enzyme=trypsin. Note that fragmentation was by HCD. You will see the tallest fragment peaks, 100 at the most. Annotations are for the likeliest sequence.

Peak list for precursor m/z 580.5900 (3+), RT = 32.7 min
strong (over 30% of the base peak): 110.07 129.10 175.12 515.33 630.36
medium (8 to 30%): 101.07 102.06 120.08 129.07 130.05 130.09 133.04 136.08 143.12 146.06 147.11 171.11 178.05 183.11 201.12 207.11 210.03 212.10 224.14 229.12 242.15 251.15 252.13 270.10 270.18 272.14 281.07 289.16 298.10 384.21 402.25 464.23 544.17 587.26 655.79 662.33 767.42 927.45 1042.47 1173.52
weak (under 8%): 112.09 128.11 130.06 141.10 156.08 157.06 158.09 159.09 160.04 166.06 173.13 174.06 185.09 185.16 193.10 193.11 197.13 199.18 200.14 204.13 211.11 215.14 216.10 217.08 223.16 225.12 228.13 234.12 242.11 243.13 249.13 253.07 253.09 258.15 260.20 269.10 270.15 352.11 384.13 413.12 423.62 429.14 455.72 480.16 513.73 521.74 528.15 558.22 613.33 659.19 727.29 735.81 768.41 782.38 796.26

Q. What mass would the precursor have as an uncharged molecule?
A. 1738.748 Da, calculated as (m/z − 1.00728) × 3.

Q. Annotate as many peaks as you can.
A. y1 +R at 175.12 | y2 +N at 289.16 | y3 +L at 402.25 | y4 +L at 515.33 | y5 +D at 630.36 | y6 +H at 767.42 | y6++ at 384.21 | y7 +C(cam) at 927.45 | y7++ at 464.23 | y8 +D at 1042.47 | y8++ at 521.74 | y9 +M at 1173.52 | y9++ at 587.26 | y10++ +H at 655.79 | y11++ +C(cam) at 735.81 | b1 +(ac)-N at 157.06 | b2 +L at 270.15 | y1-NH3 at 158.09 | y2-NH3 at 272.14 | y3-NH3++ at 193.11 | y5-NH3 at 613.33 | y7-NH3++ at 455.72 | y11-NH3++ at 727.29 | b2-H2O at 252.13 | a1 at 129.07 | a2 at 242.15 | int. LN-CO at 200.14 | int. DL-CO at 201.12 | int. LN at 228.13 | int. DL at 229.12 | int. HD at 253.09 | int. C(cam)H-CO at 270.10 | int. C(cam)H at 298.10 | int. HMD at 384.13 | int. DC(cam)H at 413.12 | int. C(cam)HM at 429.14 | int. DC(cam)HD at 528.15 | int. C(cam)HMD at 544.17 | immonium H at 110.07 | immonium R-NH3 at 112.09 | immonium C(cam) at 133.04

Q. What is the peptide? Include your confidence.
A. (ac)-NLC(cam)HMDC(cam)HDLLNR
Probability: 90%

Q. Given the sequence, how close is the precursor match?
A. We calculate m/z 580.5852, so the error is +8.3 ppm.